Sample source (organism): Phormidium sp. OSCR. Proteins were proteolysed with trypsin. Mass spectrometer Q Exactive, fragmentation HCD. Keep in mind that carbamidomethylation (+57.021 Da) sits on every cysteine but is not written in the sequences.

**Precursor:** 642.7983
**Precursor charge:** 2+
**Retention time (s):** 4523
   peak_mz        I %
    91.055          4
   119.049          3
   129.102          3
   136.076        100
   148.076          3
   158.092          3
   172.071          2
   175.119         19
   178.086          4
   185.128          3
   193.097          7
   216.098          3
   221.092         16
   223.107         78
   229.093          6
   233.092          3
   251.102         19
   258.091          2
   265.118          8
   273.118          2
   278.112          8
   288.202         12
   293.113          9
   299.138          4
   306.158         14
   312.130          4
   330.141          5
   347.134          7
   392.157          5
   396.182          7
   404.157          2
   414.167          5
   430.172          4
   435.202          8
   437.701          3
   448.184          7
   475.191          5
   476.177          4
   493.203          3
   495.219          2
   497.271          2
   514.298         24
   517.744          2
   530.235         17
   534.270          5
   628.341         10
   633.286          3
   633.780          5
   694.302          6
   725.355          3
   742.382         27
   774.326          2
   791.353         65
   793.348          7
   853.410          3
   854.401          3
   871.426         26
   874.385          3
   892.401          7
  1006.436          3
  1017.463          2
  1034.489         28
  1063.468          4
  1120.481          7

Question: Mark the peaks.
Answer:
136.08  imm Y
223.11  a2
1034.49  y8
742.38  y6
871.43  y7
514.30  y4
251.10  b2
175.12  y1
306.16  y5-NH3++
288.20  y2
628.34  y5
293.11  int YE
265.12  int YE-CO
229.09  int NN
414.17  b3
854.40  y7-NH3
853.41  y7-H2O
233.09  b2-H2O
725.36  y6-NH3
158.09  y1-NH3
497.27  y4-NH3
1017.46  y8-NH3
517.74  y8++

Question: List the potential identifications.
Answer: SYYENNPELR
Certainty: 0.99
Probable second peptide in the scan: YGGNTPCVEMR (2+), giving b2 221.09, b3 278.11, b4 392.16, y3 435.20, b5 493.20, y4 534.27, y5 694.30, y6 791.35, y7 892.40, y8 1006.44, y9 1063.47, y10 1120.48